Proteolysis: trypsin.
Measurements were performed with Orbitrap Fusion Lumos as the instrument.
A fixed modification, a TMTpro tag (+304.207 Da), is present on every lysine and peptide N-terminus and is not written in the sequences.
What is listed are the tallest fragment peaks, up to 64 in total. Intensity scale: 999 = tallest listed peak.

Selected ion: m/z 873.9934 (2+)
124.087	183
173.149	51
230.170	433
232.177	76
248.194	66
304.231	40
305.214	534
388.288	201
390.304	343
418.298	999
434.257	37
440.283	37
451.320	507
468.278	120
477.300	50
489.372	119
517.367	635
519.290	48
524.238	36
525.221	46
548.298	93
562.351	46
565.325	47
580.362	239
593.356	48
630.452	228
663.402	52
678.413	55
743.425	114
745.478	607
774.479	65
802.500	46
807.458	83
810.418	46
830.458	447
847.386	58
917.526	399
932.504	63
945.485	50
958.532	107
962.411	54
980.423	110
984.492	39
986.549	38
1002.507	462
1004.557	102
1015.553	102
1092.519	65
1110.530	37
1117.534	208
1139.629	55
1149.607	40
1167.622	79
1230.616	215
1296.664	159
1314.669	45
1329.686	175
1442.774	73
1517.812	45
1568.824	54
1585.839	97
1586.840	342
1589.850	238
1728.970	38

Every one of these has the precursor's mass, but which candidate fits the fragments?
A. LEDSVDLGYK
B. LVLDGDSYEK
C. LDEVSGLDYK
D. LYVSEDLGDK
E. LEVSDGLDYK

Candidate B, LVLDGDSYEK. Matched ions (b and y): 4 for A, 18 for B, 5 for C, 4 for D and 4 for E.

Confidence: 99%
Explained peaks:
ion	m/z
tag ion	305.214
a1	390.304
b1	418.298
y1	451.320
a2	489.372
b2	517.367
y2-H2O	562.351
y2	580.362
b3	630.452
y3	743.425
b4	745.478
b5	802.500
y4	830.458
b6	917.526
y5	945.485
y6-H2O	984.492
b7-H2O	986.549
y6	1002.507
b7	1004.557
y7	1117.534
a8	1139.629
b8-H2O	1149.607
b8	1167.622
y8	1230.616
b9	1296.664
y9	1329.686